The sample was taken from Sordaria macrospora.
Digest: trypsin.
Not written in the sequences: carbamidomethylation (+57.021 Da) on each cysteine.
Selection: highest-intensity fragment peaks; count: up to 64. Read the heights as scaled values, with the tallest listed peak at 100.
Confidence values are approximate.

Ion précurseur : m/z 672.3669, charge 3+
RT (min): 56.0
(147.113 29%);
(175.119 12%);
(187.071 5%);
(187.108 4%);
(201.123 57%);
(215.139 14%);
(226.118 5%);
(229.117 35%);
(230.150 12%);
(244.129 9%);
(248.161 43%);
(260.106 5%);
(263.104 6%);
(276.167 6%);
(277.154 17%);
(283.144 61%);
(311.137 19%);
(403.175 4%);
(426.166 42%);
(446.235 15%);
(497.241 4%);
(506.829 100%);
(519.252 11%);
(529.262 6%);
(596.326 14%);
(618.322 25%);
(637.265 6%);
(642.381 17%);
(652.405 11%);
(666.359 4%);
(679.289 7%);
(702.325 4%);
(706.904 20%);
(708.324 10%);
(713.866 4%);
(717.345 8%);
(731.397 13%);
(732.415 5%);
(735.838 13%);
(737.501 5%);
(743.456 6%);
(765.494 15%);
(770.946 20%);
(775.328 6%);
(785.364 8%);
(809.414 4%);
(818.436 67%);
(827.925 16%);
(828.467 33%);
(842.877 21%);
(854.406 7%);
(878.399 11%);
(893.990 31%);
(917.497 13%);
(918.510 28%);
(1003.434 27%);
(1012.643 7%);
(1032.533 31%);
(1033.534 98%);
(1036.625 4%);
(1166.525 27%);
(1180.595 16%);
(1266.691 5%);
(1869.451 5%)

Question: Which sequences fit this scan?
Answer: DLMDKEGVDLRPTIAITK
Confidence: secure
Other possibilities: nothing close

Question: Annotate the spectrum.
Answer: y1 at 147.11, y2 at 248.16, y7 at 743.46, y9 at 1012.64, y9^2 at 506.83, y12^2 at 642.38, y13^2 at 706.90, y14^2 at 770.95, y15^2 at 828.47, y16^2 at 893.99, y16^3 at 596.33, b2 at 229.12, b9 at 1003.43, b15^2 at 827.93, y2-H2O at 230.15, a2 at 201.12, precursor-H2O^3 at 666.36